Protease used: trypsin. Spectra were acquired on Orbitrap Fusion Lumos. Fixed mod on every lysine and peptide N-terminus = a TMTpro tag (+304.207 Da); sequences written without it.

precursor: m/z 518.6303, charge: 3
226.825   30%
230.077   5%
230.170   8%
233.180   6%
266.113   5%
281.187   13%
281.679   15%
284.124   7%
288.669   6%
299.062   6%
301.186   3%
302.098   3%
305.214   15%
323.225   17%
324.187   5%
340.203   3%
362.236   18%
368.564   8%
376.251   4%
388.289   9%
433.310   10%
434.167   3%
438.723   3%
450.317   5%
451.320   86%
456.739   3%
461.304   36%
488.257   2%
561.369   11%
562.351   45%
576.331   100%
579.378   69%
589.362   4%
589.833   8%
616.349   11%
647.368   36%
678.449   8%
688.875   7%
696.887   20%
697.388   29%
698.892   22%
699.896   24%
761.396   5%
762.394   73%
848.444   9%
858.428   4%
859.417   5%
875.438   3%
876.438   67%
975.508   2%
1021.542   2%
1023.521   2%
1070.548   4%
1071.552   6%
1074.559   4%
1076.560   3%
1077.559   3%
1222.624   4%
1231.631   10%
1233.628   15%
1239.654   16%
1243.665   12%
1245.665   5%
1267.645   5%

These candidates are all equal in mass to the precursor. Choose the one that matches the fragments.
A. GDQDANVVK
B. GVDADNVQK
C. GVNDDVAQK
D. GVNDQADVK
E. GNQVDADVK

Best fit: B
Ion matches (b and y): 2 for A, 10 for B, 5 for C, 3 for D and 2 for E.

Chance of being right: 99%
Peak annotations:
m/z 230.077: int. DN
m/z 281.679: y2-NH3++
m/z 302.098: int. DAD
m/z 305.214: intact tag
m/z 362.236: b1
m/z 433.310: a2
m/z 451.320: y1
m/z 461.304: b2
m/z 561.369: y2-H2O
m/z 562.351: y2-NH3
m/z 576.331: b3
m/z 579.378: y2
m/z 647.368: b4
m/z 678.449: y3
m/z 762.394: b5
m/z 848.444: a6
m/z 858.428: b6-H2O
m/z 859.417: b6-NH3
m/z 876.438: b6
m/z 975.508: b7
m/z 1076.560: y7-NH3
m/z 1077.559: y7-NH3 isotope